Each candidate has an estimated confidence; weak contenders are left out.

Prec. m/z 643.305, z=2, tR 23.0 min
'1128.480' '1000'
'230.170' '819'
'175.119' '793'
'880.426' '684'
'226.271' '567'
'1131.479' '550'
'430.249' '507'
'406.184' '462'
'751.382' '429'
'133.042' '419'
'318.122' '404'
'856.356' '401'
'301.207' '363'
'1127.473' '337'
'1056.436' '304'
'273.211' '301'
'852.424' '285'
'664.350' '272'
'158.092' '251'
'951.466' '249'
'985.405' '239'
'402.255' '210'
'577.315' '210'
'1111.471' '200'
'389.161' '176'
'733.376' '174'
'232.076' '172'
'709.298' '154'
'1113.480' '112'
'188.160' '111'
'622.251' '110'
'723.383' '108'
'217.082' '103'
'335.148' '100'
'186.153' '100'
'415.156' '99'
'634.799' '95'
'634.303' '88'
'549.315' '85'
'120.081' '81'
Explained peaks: 120.081 = imm(F), 133.042 = imm(C(cam)), 158.092 = y1-NH3, 175.119 = y1, 217.082 = int. SE, 230.170 = cleaved tag, 232.076 = int. AC(cam), 273.211 = a1, 301.207 = b1, 318.122 = y2-NH3, 335.148 = y2, 389.161 = y3-NH3, 402.255 = a2, 406.184 = y3, 430.249 = b2, 549.315 = a3, 577.315 = b3, 622.251 = y5, 634.303 = parent-H2O^2, 634.799 = parent-NH3^2, 664.350 = b4, 709.298 = y6, 723.383 = a5, 733.376 = b5-H2O, 751.382 = b5, 852.424 = a6, 856.356 = y7, 880.426 = b6, 951.466 = b7, 985.405 = y8, 1111.471 = b8
Match: (tmt)-AEFSSEAC(cam)R [0.99]
Molecular formula: C50[13C]4H85N14[15N]O19S; Theoretical neutral mass: 1284.5971 Da; Explained intensity: 74%; From protein: Selenoprotein F (SELENOF, O60613); Position in protein: 34-42; Taxon: Homo sapiens; Precursor neutral mass: 1284.595 Da; Peptide ends: one end was not made by the enzyme; Order not shown by the fragments: none

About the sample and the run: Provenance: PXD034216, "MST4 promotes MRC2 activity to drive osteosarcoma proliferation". Sample organism: Homo sapiens. Sample details: strain: SaOS-2; material: osteosarcoma cells; tmt mix: MST4 overexpression and empty vector control, three replicates each. The protease used was trypsin. Mass spectrometer Orbitrap Fusion, fragmentation HCD.